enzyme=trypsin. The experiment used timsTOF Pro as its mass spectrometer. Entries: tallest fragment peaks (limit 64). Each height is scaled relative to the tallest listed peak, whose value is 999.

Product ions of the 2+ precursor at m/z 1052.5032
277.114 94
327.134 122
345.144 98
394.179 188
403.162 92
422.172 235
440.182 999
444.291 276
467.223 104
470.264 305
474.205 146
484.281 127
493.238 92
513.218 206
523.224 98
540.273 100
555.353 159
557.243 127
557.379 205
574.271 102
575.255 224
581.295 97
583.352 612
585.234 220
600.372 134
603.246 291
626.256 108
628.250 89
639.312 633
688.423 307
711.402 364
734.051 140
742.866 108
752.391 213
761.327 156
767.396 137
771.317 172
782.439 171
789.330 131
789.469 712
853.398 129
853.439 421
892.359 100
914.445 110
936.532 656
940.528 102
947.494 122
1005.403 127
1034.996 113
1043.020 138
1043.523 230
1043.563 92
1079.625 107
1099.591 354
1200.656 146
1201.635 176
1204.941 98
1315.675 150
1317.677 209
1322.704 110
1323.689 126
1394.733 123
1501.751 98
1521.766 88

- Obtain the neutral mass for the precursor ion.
  From (m/z − 1.00728) × 2 we get 2102.992 Da.

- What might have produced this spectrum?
  EFYYWDTYFTMLGLVR
Assignment confidence: firm, 99%

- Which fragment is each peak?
  b2 277.11
int. YY 327.13
int. WDT 403.16
b3-18 422.17
b3 440.18
y4 444.29
int. FYY 474.21
int. YYW 513.22
y5 557.38
a4 575.26
b4-18 585.23
b4 603.25
y6 688.42
y12-17^2 742.87
a5 761.33
b5-18 771.32
b5 789.33
y7 789.47
y14^2 914.45
y8 936.53
b7 1005.40
y9 1099.59
y10 1200.66
y11 1315.68
y12 1501.75

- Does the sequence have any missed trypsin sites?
  Missed sites: 0.

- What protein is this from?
  Trehalase (EDS130_LOCUS12767, A0A814DRW0, Adineta ricciae), residues 134 to 149; it is shared, with other genes numbering 12.